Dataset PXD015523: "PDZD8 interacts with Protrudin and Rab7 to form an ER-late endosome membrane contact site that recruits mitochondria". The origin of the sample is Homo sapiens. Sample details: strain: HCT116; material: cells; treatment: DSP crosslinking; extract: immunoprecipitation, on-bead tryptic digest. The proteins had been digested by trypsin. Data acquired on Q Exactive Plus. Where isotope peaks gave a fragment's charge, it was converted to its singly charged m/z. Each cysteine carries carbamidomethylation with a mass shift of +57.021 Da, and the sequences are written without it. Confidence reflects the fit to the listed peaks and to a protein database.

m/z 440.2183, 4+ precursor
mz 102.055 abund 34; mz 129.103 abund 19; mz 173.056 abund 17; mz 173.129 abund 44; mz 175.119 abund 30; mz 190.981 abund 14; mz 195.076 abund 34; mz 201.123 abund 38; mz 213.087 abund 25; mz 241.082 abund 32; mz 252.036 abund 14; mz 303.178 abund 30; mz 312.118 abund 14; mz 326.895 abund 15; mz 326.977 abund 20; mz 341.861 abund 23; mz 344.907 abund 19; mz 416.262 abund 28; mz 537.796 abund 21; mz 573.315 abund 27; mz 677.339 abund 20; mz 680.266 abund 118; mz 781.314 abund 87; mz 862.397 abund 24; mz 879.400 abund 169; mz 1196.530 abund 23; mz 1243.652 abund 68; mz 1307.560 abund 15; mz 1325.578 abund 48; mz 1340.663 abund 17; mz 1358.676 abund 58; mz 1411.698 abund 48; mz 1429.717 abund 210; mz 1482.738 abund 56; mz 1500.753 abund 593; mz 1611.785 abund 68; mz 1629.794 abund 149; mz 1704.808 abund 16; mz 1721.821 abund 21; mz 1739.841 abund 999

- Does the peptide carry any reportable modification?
  No reportable modification.

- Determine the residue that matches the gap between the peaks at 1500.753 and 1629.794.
  The peaks are 129.041 apart, matching glutamate (E) with residue mass 129.043.

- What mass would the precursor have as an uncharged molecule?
  Neutral mass = 4 × (m/z − 1.00728) = 1756.844 Da.

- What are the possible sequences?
    QEAADRERQEELQR | confident, 99%

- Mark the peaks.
  immonium E = 102.055; y1 = 175.119; b2-NH3 = 241.082; y2 = 303.178; b3-NH3 = 312.118; y3 = 416.262; b10-NH3 = 1196.530; y9 = 1243.652; b11-NH3 = 1325.578; y10-H2O = 1340.663; y10 = 1358.676; y11-H2O = 1411.698; y11 = 1429.717; y12-H2O = 1482.738; y12 = 1500.753; y13-H2O = 1611.785; y13 = 1629.794

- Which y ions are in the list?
  y1, y2, y3, y9, y10, y11, y12 and y13.

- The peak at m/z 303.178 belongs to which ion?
  At m/z 303.178 the ion is y2, which denotes the last 2 residues (QR), charge 1+.